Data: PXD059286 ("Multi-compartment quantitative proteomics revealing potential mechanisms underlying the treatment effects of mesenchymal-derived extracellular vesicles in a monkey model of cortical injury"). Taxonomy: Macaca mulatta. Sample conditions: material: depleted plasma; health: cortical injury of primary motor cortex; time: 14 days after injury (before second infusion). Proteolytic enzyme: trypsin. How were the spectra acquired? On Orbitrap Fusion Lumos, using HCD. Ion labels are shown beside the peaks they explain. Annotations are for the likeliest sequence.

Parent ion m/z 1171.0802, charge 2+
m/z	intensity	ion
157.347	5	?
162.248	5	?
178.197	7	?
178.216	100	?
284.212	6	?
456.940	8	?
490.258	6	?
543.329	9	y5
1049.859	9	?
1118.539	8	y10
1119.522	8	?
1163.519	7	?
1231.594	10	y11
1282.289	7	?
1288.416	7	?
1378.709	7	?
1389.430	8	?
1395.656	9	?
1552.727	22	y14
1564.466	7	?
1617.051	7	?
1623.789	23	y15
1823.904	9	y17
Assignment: GPISYSLAGTYIC(cam)EATNPIGTR
Posterior probability: 0.90
Modified residues: carbamidomethylation on C13
Calculated monoisotopic mass: 2340.1420 Da
Share of listed intensity explained: 28%
Bond coverage: 6 of 21
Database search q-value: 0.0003
Protein match: Nectin-1 (NECTIN1, G7NCL1)
Protein positions: 307-328
Residues the ladder does not order: G1-Y5, S6-L7, G9-Y11, C13-N17, P18-R22